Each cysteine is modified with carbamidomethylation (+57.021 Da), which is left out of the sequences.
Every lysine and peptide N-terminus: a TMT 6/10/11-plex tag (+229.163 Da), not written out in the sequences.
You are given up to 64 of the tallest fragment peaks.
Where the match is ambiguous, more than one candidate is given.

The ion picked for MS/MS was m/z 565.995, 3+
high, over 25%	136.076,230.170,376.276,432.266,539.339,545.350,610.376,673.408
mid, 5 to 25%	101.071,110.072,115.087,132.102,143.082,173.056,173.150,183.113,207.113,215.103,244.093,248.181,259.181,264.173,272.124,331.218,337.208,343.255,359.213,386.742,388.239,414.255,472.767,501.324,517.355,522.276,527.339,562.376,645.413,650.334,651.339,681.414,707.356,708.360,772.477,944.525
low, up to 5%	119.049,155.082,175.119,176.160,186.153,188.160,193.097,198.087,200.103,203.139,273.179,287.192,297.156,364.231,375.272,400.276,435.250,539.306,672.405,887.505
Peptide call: TTLQVDGAAAYK, probability 0.99
Modifications: only the fixed ones; Formula: C70[13C]8H128N16[15N]2O23; Calculated monoisotopic mass: 1694.9609 Da; Explained intensity: 72%; Backbone bonds with an ion: 11 of 11; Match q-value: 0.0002; Precursor neutral mass: 1694.963 Da; Order not shown by the fragments: none
Peak identities: 673.408 = b4; 376.276 = y1; 539.339 = y2; 545.350 = b3; 230.170 = whole tag; 136.076 = imm. Y; 432.266 = b2; 610.376 = y3; 272.124 = int VDG; 101.071 = imm. Q; 681.414 = y4; 414.255 = b2-H2O; 215.103 = int VD; 331.218 = b1; 517.355 = a3; 944.525 = b7; 115.087 = int AA-CO; 645.413 = a4; 244.093 = int DGA; 173.056 = int DG; 527.339 = b3-H2O; 772.477 = b5; 143.082 = int AA; 887.505 = b6; 200.103 = int GAA

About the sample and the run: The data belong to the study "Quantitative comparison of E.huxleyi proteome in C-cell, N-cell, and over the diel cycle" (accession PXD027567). The sample originates from Emiliania huxleyi. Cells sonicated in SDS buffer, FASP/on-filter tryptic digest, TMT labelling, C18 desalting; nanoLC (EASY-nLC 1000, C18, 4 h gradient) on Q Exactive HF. The protein sample was treated with trypsin for digestion. Spectra from Q Exactive HF, fragmentation method HCD.